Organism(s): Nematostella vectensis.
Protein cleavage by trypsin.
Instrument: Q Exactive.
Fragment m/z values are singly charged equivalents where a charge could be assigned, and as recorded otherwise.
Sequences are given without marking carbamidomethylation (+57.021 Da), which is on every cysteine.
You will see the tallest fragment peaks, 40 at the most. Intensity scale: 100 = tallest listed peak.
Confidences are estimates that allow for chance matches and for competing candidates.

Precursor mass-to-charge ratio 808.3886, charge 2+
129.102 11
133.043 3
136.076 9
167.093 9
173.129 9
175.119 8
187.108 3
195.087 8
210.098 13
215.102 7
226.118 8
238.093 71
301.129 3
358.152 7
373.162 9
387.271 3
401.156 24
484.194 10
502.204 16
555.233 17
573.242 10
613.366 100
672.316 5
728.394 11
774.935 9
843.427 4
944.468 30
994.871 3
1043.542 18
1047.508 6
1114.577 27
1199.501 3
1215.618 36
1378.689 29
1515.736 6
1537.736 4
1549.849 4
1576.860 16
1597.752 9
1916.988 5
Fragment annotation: [(175.119, "y(1) +R"), (387.271, "y(3) +VI"), (613.366, "y(5) +PE"), (728.394, "y(6) +D"), (843.427, "y(7) +D"), (944.468, "y(8) +T"), (1043.542, "y(9) +V"), (1114.577, "y(10) +A"), (1215.618, "y(11) +T"), (1378.689, "y(12) +Y"), (1515.736, "y(13) +H"), (238.093, "b(2) +[+43.0058]-GH"), (401.156, "b(3) +Y"), (502.204, "b(4) +T"), (573.242, "b(5) +A"), (672.316, "b(6) +V"), (484.194, "b(4)-H2O"), (555.233, "b(5)-H2O"), (210.098, "a(2)"), (373.162, "a(3)"), (301.129, "HY internal"), (136.076, "imm(Y)")]
Candidates:
1. [+43.0058]-GHYTAVTDDPEVIR | fairly high
Calculated mass: 1614.7638 Da
Error: -0.7 ppm
Share of listed intensity explained: 78%
Neutral mass: 1614.763 Da